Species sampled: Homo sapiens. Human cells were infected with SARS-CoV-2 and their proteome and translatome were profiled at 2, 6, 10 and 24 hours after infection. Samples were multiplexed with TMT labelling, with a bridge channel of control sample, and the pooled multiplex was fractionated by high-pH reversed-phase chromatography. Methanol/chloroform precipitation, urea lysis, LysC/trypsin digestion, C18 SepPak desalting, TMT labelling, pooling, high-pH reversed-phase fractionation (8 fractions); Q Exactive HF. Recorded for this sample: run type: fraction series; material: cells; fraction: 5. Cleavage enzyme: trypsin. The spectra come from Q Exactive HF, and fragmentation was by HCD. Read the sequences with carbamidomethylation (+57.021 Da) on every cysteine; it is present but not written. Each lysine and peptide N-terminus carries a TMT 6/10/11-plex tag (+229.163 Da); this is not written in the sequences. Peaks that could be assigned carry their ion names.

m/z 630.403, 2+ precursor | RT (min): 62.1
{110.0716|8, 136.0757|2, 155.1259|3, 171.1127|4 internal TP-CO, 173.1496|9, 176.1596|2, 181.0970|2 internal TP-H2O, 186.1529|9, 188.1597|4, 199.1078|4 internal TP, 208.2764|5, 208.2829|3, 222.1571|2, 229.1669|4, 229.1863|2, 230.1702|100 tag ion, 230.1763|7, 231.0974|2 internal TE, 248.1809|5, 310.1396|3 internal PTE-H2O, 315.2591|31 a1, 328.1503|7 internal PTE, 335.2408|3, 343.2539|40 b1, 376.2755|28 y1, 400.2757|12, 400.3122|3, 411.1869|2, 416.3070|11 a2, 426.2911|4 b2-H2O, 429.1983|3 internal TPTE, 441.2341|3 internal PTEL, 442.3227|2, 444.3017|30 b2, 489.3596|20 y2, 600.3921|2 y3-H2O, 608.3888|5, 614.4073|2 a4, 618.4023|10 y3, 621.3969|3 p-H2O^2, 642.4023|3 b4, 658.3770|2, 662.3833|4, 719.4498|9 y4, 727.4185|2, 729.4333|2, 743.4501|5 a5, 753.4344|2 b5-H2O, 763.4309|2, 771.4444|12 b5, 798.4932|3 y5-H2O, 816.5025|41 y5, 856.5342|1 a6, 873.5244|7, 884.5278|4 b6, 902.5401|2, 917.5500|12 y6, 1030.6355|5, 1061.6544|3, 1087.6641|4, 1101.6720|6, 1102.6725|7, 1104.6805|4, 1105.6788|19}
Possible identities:
1) LTPTELK | very strong, 99%
PTMs: only the fixed ones | Formula: C52[13C]8H104N10[15N]2O16 | Matched intensity: 72% | Protein match: Bifunctional 3'-phosphoadenosine 5'-phosphosulfate synthase 1 (PAPSS1, O43252) | Position in protein: 398-404 | Precursor neutral mass: 1258.791 Da